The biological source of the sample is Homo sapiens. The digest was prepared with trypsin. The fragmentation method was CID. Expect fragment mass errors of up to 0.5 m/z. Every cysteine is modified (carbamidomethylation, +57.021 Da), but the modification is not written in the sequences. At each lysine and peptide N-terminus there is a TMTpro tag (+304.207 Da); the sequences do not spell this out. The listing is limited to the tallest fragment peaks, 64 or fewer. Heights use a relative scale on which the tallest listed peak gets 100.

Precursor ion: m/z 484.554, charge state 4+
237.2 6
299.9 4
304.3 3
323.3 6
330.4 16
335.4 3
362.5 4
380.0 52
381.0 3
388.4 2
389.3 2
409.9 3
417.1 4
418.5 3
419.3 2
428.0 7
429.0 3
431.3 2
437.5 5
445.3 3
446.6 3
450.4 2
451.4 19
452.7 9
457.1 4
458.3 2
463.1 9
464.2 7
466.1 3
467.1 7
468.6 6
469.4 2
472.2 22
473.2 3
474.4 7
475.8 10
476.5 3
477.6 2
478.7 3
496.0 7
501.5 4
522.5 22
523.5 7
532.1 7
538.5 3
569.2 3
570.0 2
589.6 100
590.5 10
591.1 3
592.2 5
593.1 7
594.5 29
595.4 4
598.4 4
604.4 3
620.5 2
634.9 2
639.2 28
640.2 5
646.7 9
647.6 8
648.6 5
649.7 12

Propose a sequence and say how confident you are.
LPKDDVHAK
Posterior probability: 0.98

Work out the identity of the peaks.
ion	m/z
y1	451.4
y2	522.5
y4²⁺	380.0
b5²⁺	589.6
b6²⁺	639.2
b7³⁺	472.2
y3²⁺ or y6³⁺	330.4
y2+i	523.5